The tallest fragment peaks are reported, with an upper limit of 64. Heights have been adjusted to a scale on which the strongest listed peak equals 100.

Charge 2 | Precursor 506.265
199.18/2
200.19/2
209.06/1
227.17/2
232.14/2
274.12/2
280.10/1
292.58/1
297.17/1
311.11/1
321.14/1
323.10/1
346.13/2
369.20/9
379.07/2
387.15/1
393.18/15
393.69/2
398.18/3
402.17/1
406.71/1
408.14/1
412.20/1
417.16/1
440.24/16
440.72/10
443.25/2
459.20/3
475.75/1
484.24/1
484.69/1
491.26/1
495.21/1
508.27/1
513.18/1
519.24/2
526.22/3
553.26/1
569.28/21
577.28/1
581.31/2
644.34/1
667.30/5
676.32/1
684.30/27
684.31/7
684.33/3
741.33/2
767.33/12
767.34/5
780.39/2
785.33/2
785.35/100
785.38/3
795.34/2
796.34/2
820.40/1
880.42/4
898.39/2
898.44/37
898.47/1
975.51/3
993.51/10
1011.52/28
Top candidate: LLFDAGYGR [80%] / another sequence or form [20%]
Marked peaks: {"232.14": "y2 +GR", "785.35": "y7", "393.18": "y7++", "898.44": "y8 +L", "227.17": "b2 +LL", "780.39": "b7", "767.34": "y7-H2O", "880.42": "y8-H2O", "440.72": "y8-H2O++", "199.18": "a2", "1011.52": "prec"}

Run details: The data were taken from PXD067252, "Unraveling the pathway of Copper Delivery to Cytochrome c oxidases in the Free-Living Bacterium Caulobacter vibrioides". Derived from Caulobacter vibrioides NA1000. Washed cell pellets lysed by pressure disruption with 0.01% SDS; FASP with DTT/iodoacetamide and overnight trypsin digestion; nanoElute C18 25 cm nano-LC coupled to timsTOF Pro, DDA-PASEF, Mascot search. The sample: strain: NA1000; material: whole cells. The protease used was trypsin. The experiment used timsTOF Pro as its mass spectrometer.